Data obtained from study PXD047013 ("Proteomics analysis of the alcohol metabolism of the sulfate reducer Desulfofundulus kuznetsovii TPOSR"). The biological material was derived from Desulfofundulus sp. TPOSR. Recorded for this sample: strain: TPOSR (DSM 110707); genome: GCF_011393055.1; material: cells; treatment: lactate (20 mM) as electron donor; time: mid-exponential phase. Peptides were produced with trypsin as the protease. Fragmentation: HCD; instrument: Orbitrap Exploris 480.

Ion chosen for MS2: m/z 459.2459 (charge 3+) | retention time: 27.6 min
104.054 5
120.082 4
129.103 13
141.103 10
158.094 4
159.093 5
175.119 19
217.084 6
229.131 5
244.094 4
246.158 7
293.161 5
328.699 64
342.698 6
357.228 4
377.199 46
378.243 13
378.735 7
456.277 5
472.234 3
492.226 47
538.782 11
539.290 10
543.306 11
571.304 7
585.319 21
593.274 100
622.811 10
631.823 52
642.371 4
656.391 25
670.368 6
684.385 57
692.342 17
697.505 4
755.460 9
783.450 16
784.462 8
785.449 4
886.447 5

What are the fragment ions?
593.274 → y5
684.385 → b5
631.823 → y10++
492.226 → y4
377.199 → y3
656.391 → a5
585.319 → b4
175.119 → y1
692.342 → y6
783.450 → b6
538.782 → y9++
622.811 → y10-H2O++
755.460 → a6
246.158 → y2
571.304 → WREV internal
217.084 → TD internal
342.698 → b5++
229.131 → y2-NH3
104.054 → M immonium
456.277 → b3
293.161 → b4++
159.093 → W immonium
158.094 → y1-NH3
472.234 → WRE internal

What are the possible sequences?
LWREVVTDMAR
Posterior probability: 0.99

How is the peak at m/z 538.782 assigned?
The identity of the m/z 538.782 peak is y9++: the last 9 residues (REVVTDMAR), charge 2+.

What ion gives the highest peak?
The m/z 593.274 peak is y5, meaning the last 5 residues (TDMAR), charge 1+.